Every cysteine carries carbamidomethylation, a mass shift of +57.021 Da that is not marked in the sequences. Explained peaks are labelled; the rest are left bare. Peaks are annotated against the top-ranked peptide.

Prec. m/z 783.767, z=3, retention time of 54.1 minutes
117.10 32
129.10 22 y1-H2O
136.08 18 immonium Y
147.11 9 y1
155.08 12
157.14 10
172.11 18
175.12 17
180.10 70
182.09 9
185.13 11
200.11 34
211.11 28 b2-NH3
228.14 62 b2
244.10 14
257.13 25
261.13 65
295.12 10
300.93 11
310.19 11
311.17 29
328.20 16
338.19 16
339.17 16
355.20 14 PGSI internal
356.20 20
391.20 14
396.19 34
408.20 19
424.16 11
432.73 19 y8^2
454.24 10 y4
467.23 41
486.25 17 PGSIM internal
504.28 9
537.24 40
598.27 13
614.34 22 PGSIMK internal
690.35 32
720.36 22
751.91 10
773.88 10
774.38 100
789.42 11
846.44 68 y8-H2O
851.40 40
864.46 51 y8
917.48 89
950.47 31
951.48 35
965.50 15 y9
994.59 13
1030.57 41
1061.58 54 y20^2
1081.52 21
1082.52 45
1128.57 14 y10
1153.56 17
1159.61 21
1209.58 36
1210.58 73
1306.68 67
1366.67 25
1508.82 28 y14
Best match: VQPGSIMKPLAVYTPALESGYK (confidence 0.90)
Mods: none
Chemical formula: C108H173N25O31S
Explained intensity: 25%
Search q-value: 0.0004
Observed mass: 2348.279 Da
Further peaks fit a co-eluting peptide: QAGVGAMVMSEISER [z=2] - y1 (175.12); b2 (200.11); b3 (257.13); b4 (356.20); y3 (391.20); y4 (504.28); y6 (720.36); y7 (851.40); y8 (950.47); y9 (1081.52); y11 (1209.58)

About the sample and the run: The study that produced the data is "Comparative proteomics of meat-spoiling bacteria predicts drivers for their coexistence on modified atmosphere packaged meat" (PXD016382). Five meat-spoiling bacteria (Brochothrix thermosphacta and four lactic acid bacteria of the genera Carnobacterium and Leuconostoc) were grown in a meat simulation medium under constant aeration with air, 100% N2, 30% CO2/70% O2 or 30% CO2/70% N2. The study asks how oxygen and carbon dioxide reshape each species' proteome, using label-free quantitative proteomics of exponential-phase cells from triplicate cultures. Recorded for this sample: material: bacterial cells; medium: meat simulation medium; time: exponential growth phase. Proteolysis was carried out with trypsin. These are HCD spectra acquired on Q Exactive HF-X.